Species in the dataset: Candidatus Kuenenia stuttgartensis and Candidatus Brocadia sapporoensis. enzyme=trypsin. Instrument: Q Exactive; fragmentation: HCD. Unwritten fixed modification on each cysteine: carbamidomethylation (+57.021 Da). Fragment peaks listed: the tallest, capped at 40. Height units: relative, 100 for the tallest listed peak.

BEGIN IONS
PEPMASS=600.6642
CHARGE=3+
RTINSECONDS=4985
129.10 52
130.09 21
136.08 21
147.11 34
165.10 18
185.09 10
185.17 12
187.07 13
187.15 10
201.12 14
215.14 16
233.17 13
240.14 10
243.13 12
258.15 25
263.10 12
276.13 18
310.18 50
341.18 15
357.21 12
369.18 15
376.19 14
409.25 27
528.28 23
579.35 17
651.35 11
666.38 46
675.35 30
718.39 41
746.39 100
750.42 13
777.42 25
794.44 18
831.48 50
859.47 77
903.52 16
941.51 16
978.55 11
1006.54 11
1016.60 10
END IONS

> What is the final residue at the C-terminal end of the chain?
Lysine, i.e. K.

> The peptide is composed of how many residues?
Number of residues: 15.

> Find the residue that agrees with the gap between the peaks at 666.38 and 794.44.
The gap amounts to 128.06; the matching residue is glutamine (Q) at residue mass 128.06.

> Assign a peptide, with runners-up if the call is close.
LREEFALFQSGIVYK (99%)

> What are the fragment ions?
y1-H2O+ at 129.10 | y1-NH3+ at 130.09 | Imm-Y at 136.08 | y1+ at 147.11 | int. SGI-H2O at 240.14 | int. SGI at 258.15 | int. FQ at 276.13 | y2+ at 310.18 | int. SGIV at 357.21 | y3+ at 409.25 | b4+ at 528.28 | y5+ at 579.35 | y6+ at 666.38 | b5+ at 675.35 | a6+ at 718.39 | b6+ at 746.39 | y7-NH3+ at 777.42 | y7+ at 794.44 | a7+ at 831.48 | b7+ at 859.47 | y8+ at 941.51 | a8+ at 978.55 | b8+ at 1006.54

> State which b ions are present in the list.
b4, b5, b6, b7 and b8.

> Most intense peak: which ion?
That peak, m/z 746.39, is b6+: the first 6 residues (LREEFA), charge 1+.